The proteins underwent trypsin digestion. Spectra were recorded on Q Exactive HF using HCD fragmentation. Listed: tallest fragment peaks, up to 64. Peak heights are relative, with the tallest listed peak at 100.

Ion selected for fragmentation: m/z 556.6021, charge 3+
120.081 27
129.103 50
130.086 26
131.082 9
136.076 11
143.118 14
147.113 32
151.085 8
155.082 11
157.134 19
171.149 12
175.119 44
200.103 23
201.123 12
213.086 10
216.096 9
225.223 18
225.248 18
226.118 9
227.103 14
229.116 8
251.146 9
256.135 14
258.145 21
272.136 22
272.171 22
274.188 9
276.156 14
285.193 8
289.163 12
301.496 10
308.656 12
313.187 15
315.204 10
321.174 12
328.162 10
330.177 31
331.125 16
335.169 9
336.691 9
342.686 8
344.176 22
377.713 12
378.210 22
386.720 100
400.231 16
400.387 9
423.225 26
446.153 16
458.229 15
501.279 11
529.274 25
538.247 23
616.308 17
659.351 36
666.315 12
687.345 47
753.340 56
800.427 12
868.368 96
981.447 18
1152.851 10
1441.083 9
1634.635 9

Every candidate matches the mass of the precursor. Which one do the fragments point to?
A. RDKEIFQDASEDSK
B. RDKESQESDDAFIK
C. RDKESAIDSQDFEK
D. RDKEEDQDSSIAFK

The peptide is RDKESAIDSQDFEK (C).

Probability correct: 99%
Fragment assignments:
m/z 147.113: y_1
m/z 276.156: y_2
m/z 423.225: y_3
m/z 538.247: y_4
m/z 666.315: y_5
m/z 753.340: y_6
m/z 868.368: y_7
m/z 981.447: y_8
m/z 272.136: b_2
m/z 400.231: b_3
m/z 529.274: b_4
m/z 616.308: b_5
m/z 308.656: b_5^2
m/z 687.345: b_6
m/z 344.176: b_6^2
m/z 800.427: b_7
m/z 458.229: b_8^2
m/z 129.103: y_1-18
m/z 130.086: y_1-17
m/z 258.145: y_2-18
m/z 256.135: b_4-18^2
m/z 335.169: b_6-18^2
m/z 501.279: a_4
m/z 659.351: a_6
m/z 216.096: int(SQ)
m/z 331.125: int(DSQ)
m/z 446.153: int(DSQD)
m/z 120.081: imm(F)